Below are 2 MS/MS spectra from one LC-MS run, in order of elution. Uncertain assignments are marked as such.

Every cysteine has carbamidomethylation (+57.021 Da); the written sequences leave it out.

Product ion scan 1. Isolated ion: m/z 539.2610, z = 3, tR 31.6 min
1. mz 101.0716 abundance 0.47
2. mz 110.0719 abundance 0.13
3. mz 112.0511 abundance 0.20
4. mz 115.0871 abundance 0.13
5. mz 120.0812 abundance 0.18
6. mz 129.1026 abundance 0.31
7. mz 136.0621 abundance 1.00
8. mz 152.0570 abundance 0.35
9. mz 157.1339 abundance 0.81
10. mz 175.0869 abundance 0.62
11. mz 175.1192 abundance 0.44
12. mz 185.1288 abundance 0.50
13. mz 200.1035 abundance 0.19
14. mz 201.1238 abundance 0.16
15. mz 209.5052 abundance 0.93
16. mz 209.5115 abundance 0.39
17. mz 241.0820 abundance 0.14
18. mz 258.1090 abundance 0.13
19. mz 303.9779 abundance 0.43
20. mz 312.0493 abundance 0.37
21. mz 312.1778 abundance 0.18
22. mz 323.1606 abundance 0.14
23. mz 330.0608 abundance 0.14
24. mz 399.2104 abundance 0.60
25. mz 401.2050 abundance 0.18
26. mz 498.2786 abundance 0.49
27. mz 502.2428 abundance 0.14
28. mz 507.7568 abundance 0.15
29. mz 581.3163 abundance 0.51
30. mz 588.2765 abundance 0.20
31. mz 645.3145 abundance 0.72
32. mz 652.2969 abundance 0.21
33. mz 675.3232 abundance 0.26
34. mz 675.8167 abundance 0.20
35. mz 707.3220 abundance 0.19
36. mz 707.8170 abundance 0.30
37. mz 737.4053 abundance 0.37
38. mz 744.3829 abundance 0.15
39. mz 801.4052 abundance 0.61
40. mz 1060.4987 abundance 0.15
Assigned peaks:
imm. Q 101.0716
imm. H 110.0719
a2 157.1339
y1 175.1192
b2 185.1288
internal AQ 200.1035
internal QE 258.1090
y2 312.1778
y5(2+) 323.1606
y3 399.2104
y7(2+) 401.2050
y4 498.2786
y8(2+) 502.2428
y5-CH4SO 581.3163
y5 645.3145
y11(2+) 652.2969
y12-H2O(2+) 707.3220
y12-NH3(2+) 707.8170
y7-CH4SO 737.4053
y6 744.3829
y7 801.4052
y9 1060.4987
Call: LAQENGW[+15.9949]GVM[+15.9949]VSHR
Probability correct: 0.90
Molecular formula: C68H106N22O22S | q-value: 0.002 | Precursor neutral mass: 1614.761 Da

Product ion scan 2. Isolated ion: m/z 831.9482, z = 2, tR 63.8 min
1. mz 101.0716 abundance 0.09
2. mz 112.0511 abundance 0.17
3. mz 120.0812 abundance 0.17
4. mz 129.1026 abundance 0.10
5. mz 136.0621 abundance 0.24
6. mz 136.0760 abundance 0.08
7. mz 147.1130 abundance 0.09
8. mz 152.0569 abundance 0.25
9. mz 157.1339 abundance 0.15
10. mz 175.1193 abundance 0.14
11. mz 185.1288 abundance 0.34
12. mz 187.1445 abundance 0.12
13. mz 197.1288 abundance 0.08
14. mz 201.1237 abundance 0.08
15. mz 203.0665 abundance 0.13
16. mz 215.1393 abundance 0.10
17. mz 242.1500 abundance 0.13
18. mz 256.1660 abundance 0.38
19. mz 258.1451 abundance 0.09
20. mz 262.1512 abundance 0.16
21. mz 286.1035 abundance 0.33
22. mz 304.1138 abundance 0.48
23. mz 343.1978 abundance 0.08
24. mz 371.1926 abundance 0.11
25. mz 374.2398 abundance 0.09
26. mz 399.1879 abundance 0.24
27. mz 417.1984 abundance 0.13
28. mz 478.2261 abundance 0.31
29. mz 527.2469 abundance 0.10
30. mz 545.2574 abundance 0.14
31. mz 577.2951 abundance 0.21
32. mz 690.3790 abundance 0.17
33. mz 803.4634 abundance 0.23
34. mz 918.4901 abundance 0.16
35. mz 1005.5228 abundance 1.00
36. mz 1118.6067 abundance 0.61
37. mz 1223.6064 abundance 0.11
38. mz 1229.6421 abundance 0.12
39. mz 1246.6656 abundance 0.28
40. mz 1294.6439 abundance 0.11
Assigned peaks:
imm. Q 101.0716
imm. F 120.0812
y1-H2O 129.1026
y1 147.1130
a2 157.1339
b2 185.1288
b3 256.1660
y2-NH3 258.1451
y3 374.2398
y9 1223.6064
y10 1294.6439
Call: LAALADQW[+31.9898]QFLVQK
Probability correct: 0.35
Precursor neutral mass: 1661.882 Da

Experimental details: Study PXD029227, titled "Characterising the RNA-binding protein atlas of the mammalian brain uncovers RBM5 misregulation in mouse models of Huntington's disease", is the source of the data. The sample is from Mus musculus. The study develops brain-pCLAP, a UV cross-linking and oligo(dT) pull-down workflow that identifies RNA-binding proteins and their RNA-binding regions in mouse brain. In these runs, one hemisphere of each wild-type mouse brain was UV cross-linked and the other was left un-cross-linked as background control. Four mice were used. The sample: material: brain hemisphere dissociated cells; genotype: wild type (R6/2 littermate); treatment: UV cross-linked (254 nm); extract: oligo(dT) pull-down of RNA-bound peptides; method: Q Exactive HF, C18 nanoLC, DDA. The proteins underwent trypsin digestion. Fragmentation mode: HCD.